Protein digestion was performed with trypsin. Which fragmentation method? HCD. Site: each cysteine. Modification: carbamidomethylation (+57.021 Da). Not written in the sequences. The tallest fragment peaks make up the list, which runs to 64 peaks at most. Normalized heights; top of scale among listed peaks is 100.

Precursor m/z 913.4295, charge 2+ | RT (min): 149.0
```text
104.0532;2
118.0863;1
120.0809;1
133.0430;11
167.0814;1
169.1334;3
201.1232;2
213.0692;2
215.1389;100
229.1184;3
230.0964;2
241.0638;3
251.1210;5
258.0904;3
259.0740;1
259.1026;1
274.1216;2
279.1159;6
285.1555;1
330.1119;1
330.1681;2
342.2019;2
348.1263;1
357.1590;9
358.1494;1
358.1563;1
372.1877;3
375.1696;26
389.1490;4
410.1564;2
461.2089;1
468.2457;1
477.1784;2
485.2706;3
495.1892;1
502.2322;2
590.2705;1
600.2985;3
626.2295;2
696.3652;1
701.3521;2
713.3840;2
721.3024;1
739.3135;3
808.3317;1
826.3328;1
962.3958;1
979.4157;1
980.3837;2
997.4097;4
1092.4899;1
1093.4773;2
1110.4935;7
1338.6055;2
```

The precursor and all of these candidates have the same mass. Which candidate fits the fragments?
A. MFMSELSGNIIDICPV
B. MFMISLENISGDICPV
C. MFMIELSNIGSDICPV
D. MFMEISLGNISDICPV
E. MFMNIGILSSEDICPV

Answer: A
b and y ions that find a matching peak: 10 for A, 6 for B, 6 for C, 7 for D and 6 for E.

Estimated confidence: 0.99
Peak annotations:
  104.0532 immonium M
  118.0863 y1
  120.0809 immonium F
  133.0430 immonium C(cam)
  201.1232 int(LS)
  215.1389 y2
  229.1184 int(ID)
  230.0964 int(CP-CO)
  251.1210 a2
  258.0904 int(CP)
  259.1026 int(SGN)
  274.1216 int(IC)
  279.1159 b2
  285.1555 int(GNI)
  330.1681 int(SEL)
  342.2019 int(IID)
  357.1590 y3-H2O
  372.1877 int(LSGN)
  375.1696 y3
  389.1490 int(DIC)
  410.1564 b3
  461.2089 int(MSEL)
  495.1892 int(FMSE)
  502.2322 int(IDIC)
  626.2295 b5
  721.3024 b6-H2O
  739.3135 b6
  808.3317 b7-H2O
  980.3837 b9-NH3
  997.4097 b9
  1092.4899 b10-H2O
  1093.4773 b10-NH3
  1110.4935 b10
  1338.6055 b12